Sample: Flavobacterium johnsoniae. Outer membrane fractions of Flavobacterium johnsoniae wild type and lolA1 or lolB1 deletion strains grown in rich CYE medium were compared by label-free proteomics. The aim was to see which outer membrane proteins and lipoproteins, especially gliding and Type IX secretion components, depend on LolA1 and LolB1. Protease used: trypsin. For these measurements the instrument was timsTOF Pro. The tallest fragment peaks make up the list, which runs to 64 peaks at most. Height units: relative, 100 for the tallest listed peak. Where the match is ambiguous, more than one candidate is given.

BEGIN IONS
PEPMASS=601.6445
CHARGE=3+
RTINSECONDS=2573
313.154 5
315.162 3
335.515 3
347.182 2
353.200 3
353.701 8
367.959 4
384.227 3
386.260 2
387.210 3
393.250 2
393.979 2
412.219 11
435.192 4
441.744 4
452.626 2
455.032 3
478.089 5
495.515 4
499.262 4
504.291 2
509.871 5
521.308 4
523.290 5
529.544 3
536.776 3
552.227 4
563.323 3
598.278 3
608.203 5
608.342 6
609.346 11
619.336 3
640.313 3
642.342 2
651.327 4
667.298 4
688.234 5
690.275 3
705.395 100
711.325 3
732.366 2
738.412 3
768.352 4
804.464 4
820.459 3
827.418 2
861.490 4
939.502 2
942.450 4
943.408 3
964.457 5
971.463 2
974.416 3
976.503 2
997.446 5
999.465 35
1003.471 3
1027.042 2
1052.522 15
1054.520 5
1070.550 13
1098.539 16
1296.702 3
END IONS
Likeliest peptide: LYNHLWDGVPSQVFK - high
Calculated monoisotopic mass: 1801.9152 Da
Explained intensity: 52%
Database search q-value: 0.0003
Source protein: Aconitate hydratase A (Fjoh_1952, A5FII8)
Position in protein: 48-62
Order taken from the database: L1-W6, V13-K15
Fragment annotation: 705.395 y6 | 999.465 b8 | 1098.539 b9 | 1070.550 a9 | 412.219 VPSQ internal | 608.342 y5 | 804.464 y7 | 521.308 y4 | 942.450 b7 | 861.490 y8 | 353.200 y6²⁺ | 393.250 y3 | 827.418 b6 | 976.503 y9